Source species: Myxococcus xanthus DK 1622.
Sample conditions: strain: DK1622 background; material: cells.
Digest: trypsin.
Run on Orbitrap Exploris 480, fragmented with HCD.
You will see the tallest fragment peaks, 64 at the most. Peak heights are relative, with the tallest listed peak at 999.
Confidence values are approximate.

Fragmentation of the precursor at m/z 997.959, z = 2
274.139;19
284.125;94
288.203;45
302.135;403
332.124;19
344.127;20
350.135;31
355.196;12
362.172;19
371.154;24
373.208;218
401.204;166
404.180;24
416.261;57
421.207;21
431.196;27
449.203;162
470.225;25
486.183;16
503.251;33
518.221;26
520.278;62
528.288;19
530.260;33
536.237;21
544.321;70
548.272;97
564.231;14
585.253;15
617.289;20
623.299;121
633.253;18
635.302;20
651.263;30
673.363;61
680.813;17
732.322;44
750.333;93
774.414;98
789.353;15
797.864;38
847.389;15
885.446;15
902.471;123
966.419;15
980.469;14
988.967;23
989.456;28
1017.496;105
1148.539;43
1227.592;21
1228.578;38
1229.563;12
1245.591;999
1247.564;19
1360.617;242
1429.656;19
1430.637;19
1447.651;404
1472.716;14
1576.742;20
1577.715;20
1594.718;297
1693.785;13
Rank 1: VSDVFSDPMDQTEQQLR
Est. probability: 99%
Theoretical neutral mass: 1993.9051 Da
Share of listed intensity explained: 89%
Protein's organism: Myxococcus xanthus
Peaks accounted for: a3 (274.139), b3-H2O (284.125), y2 (288.203), b3 (302.135), internal-FSD-H2O (332.124), internal-DPM (344.127), internal-FSD (350.135), internal-DVF (362.172), a4 (373.208), b4 (401.204), y3 (416.261), internal-SDVF (449.203), a5 (520.278), b5-H2O (530.260), y4 (544.321), b5 (548.272), b6-H2O (617.289), y10 2+ (623.299), b6 (635.302), y5 (673.363), y11 2+ (680.813), b7-H2O (732.322), b7 (750.333), y6 (774.414), y13-NH3 2+ (789.353), y13 2+ (797.864), b8 (847.389), y7-NH3 (885.446), y7 (902.471), p-NH3 2+ (989.456), y8 (1017.496), y9 (1148.539), y10-H2O (1227.592), y10 (1245.591), y11 (1360.617), y12 (1447.651), y13 (1594.718), y14 (1693.785)